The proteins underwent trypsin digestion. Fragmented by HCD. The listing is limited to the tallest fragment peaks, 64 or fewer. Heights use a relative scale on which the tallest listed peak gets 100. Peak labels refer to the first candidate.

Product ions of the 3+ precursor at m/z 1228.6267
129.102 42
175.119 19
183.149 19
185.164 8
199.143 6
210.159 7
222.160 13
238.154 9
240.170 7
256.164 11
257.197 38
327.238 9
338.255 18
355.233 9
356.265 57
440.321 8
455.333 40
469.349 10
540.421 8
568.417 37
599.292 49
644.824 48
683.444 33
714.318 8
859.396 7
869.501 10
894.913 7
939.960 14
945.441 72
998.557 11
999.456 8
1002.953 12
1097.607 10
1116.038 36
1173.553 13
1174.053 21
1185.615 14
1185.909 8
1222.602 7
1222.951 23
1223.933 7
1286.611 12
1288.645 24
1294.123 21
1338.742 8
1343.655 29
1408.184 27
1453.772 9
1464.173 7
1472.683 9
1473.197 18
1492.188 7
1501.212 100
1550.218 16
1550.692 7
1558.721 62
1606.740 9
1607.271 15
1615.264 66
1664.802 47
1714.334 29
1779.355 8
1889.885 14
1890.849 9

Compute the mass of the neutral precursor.
3682.858 Da, the result of (m/z minus 1.00728) times 3.

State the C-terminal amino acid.
Arginine, symbol R.

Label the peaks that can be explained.
* 175.119 = y1 +R
* 599.292 = y4 +NYF
* 714.318 = y5 +D
* 1288.645 = y10
* 644.824 = y10 2+
* 859.396 = y14 2+
* 894.913 = y15 2+ +A
* 1889.885 = y16 +T
* 945.441 = y16 2+
* 1002.953 = y17 2+ +D
* 1116.038 = y19 2+ +IL
* 1173.553 = y20 2+ +D
* 1294.123 = y22 2+ +QI
* 1343.655 = y23 2+ +V
* 1408.184 = y24 2+ +E
* 1501.212 = y26 2+ +GE
* 1558.721 = y27 2+ +D
* 1615.264 = y28 2+ +L
* 1664.802 = y29 2+ +V
* 1714.334 = y30 2+ +V
* 257.197 = b2 +KK
* 129.102 = b2 2+
* 356.265 = b3 +V
* 455.333 = b4 +V
* 568.417 = b5 +L
* 683.444 = b6 +D
* 869.501 = b8 +GE
* 998.557 = b9 +E
* 1464.173 = y25-NH3 2+
* 1550.218 = y27-NH3 2+
* 1606.740 = y28-NH3 2+
* 240.170 = b2-NH3
* 338.255 = b3-H2O
* 540.421 = a5
* 1222.951 = parent-NH3 3+
* 199.143 = int VV
* 256.164 = int AAI
* 327.238 = int KVV
* 440.321 = int KVVL
* 1174.053 = y20 2+ iso1

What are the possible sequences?
KKVVLDGEEVQIDILDTAGQEDYAAIRDNYFR
Match probability: 99%

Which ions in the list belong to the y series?
y1, y4, y5, y10, y14, y15, y16, y17, y19, y20, y22, y23, y24, y26, y27, y28, y29 and y30.

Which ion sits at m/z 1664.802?
Ion y29 2+ is the peak at m/z 1664.802: the last 29 residues (VLDGEEVQIDILDTAGQEDYAAIRDNYFR), charge 2+.